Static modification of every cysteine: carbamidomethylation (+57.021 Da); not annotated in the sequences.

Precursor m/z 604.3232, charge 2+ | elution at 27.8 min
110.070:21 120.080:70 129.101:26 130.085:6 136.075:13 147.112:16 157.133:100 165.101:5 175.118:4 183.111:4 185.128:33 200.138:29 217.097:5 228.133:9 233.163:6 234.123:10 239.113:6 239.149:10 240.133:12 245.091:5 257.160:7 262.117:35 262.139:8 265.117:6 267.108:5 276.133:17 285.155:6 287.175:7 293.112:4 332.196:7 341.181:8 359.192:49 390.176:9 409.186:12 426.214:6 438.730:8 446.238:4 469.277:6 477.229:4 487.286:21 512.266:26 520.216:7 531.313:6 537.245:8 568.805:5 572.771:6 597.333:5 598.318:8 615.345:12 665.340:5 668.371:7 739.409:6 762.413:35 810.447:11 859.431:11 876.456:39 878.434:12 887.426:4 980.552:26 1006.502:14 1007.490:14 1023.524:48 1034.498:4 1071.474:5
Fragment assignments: 147.11 = y1+ +K; 262.14 = y2+ +D; 359.19 = y3+ +P; 487.29 = y4+ +K; 615.35 = y5+ +Q; 762.41 = y6+ +F; 876.46 = y7+ +N; 438.73 = y7++; 1023.52 = y8+ +F; 512.27 = y8++; 568.81 = y9++ +I; 185.13 = b2+ +AI; 332.20 = b3+ +F; 446.24 = b4+ +N; 129.10 = y1-H2O+; 130.09 = y1-NH3+; 341.18 = y3-H2O+; 469.28 = y4-H2O+; 597.33 = y5-H2O+; 598.32 = y5-NH3+; 859.43 = y7-NH3+; 1006.50 = y8-NH3+; 157.13 = a2+; 234.12 = int. FN-CO; 257.16 = int. QK; 262.12 = int. FN; 276.13 = int. FQ; 390.18 = int. NFQ; 409.19 = int. FNF; 537.25 = int. FNFQ; 120.08 = immonium F
Best hit: AIFNFQKPDK
Reliability: 99%
PTMs: none
Calculated monoisotopic mass: 1206.6397 Da
Mass error: -6.5 ppm
Share of listed intensity explained: 70%
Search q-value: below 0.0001
Source protein: DNA-directed RNA polymerase subunit alpha (rpoA, A5FN15)
Protein positions: 2-11
Precursor neutral mass: 1206.632 Da

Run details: Organism(s): Flavobacterium johnsoniae UW101. Digestion protease: trypsin. Data were collected on Orbitrap Fusion Lumos.